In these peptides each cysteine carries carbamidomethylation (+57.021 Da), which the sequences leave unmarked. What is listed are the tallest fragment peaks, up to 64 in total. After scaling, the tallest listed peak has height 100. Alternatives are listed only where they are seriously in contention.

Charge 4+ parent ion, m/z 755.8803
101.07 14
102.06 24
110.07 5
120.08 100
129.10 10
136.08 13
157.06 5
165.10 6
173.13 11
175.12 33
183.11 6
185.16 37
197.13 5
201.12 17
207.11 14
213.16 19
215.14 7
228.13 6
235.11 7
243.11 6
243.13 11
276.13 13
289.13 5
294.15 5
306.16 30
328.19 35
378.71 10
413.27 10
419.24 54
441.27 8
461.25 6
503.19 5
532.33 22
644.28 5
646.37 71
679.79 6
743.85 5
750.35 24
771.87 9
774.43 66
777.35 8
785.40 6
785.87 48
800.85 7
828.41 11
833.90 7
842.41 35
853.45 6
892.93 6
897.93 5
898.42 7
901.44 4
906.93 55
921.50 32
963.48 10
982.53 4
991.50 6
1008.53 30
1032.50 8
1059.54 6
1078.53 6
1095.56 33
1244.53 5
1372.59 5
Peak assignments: 175.12 -> y1+ +R, 306.16 -> y2+ +M, 419.24 -> y3+ +I, 532.33 -> y4+ +I, 646.37 -> y5+ +N, 774.43 -> y6+ +Q, 921.50 -> y7+ +F, 461.25 -> y7++, 1008.53 -> y8+ +S, 1095.56 -> y9+ +S, 213.16 -> b2+ +LV, 328.19 -> b3+ +D, 441.27 -> b4+ +I, 982.53 -> b8+, 750.35 -> b12++, 785.87 -> b13++ +A, 842.41 -> b14++ +L, 906.93 -> b15++ +E, 963.48 -> b16++ +L, 289.13 -> y2-NH3+, 991.50 -> y8-NH3+, 1078.53 -> y9-NH3+, 777.35 -> b13-NH3++, 833.90 -> b14-NH3++, 897.93 -> b15-H2O++, 898.42 -> b15-NH3++, 185.16 -> a2+, 413.27 -> a4+, 173.13 -> int LS-CO, 183.11 -> int LS-H2O, 201.12 -> int LS, 207.11 -> int SF-CO, 215.14 -> int LE-CO, 228.13 -> int NI, 235.11 -> int SF, 243.11 -> int QN, 243.13 -> int LE, 276.13 -> int FQ, 101.07 -> Imm-Q, 102.06 -> Imm-E, 110.07 -> Imm-H, 120.08 -> Imm-F
Ranking:
* LVDIKEFHNCQDALELSSFQNIIMR: 99%
Chemical formula: C132H210N36O41S2
Calculated monoisotopic mass: 3019.4896 Da
Source protein: Dynein axonemal heavy chain 7 (DNAH7, Q8WXX0)
Protein positions: 294-318
Neutral mass: 3019.492 Da
Residues whose order the peaks leave open: L1-V2, K5-H8, N9-D12

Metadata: The sample analysed here came from Homo sapiens. Sample conditions: material: ejaculated spermatozoa. Protein cleavage by trypsin. Precursors were fragmented using HCD.